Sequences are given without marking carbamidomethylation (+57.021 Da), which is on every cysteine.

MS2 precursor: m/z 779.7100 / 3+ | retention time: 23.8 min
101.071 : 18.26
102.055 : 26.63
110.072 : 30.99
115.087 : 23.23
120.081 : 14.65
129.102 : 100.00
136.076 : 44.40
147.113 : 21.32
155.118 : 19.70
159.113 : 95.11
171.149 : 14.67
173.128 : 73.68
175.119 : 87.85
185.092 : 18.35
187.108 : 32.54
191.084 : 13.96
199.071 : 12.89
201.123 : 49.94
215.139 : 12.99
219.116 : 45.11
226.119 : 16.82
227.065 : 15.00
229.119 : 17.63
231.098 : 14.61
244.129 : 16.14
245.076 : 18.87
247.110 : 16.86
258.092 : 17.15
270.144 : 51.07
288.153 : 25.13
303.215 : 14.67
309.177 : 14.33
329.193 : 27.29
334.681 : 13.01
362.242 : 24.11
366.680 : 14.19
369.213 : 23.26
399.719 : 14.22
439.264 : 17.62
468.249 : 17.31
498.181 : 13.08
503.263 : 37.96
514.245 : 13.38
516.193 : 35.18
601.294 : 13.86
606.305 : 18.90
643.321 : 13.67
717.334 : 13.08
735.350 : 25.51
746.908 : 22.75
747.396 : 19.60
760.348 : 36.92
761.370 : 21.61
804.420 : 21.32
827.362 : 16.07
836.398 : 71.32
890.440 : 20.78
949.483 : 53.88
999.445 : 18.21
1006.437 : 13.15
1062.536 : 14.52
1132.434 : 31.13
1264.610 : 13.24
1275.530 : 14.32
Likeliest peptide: M(ox)VKQPCPSESDIITEEDKSK
Conf.: good
Chemical formula: C96H161N25O38S2; Monoisotopic mass: 2336.0876 Da; Precursor error: +8.8 ppm; Protein: PC4 and SFRS1-interacting protein (PSIP1, O75475); Position in protein: 199-218
Ion assignments:
101.071 : 18.26 Imm-Q
102.055 : 26.63 Imm-E
110.072 : 30.99 unassigned
115.087 : 23.23 unassigned
120.081 : 14.65 unassigned
129.102 : 100.00 y1-H2O
136.076 : 44.40 unassigned
147.113 : 21.32 y1
155.118 : 19.70 unassigned
159.113 : 95.11 unassigned
171.149 : 14.67 unassigned
173.128 : 73.68 unassigned
175.119 : 87.85 unassigned
185.092 : 18.35 unassigned
187.108 : 32.54 unassigned
191.084 : 13.96 unassigned
199.071 : 12.89 unassigned
201.123 : 49.94 unassigned
215.139 : 12.99 unassigned
219.116 : 45.11 a2
226.119 : 16.82 unassigned
227.065 : 15.00 unassigned
229.119 : 17.63 unassigned
231.098 : 14.61 unassigned
244.129 : 16.14 unassigned
245.076 : 18.87 unassigned
247.110 : 16.86 b2
258.092 : 17.15 unassigned
270.144 : 51.07 unassigned
288.153 : 25.13 unassigned
303.215 : 14.67 unassigned
309.177 : 14.33 unassigned
329.193 : 27.29 unassigned
334.681 : 13.01 unassigned
362.242 : 24.11 y3
366.680 : 14.19 unassigned
369.213 : 23.26 unassigned
399.719 : 14.22 unassigned
439.264 : 17.62 b4-CH4SO
468.249 : 17.31 unassigned
498.181 : 13.08 unassigned
503.263 : 37.96 b4
514.245 : 13.38 int(KQPC)
516.193 : 35.18 int(PSESD)
601.294 : 13.86 unassigned
606.305 : 18.90 y5
643.321 : 13.67 unassigned
717.334 : 13.08 y6-H2O
735.350 : 25.51 y6
746.908 : 22.75 unassigned
747.396 : 19.60 unassigned
760.348 : 36.92 b6
761.370 : 21.61 unassigned
804.420 : 21.32 unassigned
827.362 : 16.07 unassigned
836.398 : 71.32 y7
890.440 : 20.78 unassigned
949.483 : 53.88 y8
999.445 : 18.21 unassigned
1006.437 : 13.15 unassigned
1062.536 : 14.52 unassigned
1132.434 : 31.13 unassigned
1264.610 : 13.24 y11
1275.530 : 14.32 b11

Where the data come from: Sample origin: Homo sapiens. Recorded for this sample: strain: HUVEC (primary human umbilical vein endothelial cells); material: endothelial cells; treatment: interleukin 1-beta; extract: nuclear protein fraction; method: label-free DDA, Q Exactive. Protein cleavage by trypsin. The peptide ions were fragmented by HCD.